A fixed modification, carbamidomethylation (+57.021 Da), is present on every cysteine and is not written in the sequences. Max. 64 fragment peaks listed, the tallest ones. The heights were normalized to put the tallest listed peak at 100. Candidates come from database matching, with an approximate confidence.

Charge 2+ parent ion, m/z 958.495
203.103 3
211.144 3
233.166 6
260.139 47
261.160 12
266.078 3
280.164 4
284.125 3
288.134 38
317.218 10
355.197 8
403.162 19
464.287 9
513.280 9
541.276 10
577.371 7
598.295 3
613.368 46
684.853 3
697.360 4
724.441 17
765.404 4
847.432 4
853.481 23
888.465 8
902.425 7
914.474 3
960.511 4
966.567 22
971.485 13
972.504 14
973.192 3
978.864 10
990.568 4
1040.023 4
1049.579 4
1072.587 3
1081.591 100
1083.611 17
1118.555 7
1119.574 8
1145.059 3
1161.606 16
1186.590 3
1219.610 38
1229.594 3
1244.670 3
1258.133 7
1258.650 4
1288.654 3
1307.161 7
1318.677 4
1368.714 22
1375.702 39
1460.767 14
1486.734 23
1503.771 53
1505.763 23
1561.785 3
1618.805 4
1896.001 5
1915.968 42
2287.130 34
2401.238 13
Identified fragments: {"280.164": "b3-H2O", "355.197": "b4", "513.280": "a5", "541.276": "b5", "598.295": "b6", "613.368": "y5", "697.360": "b7", "914.474": "y7", "971.485": "y8", "1118.555": "y9", "1219.610": "y10", "1318.677": "y11", "1375.702": "y12", "1561.785": "y13", "1618.805": "y14", "1915.968": "p"}
Best candidate: SPLGWGVTFGWDPELVR 0.90
Formula: C91H130N22O24; Monoisotopic mass: 1914.9628 Da; Observed mass: 1914.975 Da; Order not shown by the fragments: S1-L3, W11-D12, P13-R17

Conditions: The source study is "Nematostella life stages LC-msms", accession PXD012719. Sample species: Nematostella vectensis. Peptides were produced with trypsin as the protease. Acquisition was done on Q Exactive. Fragment m/z values are singly charged equivalents where a charge could be assigned, and as recorded otherwise.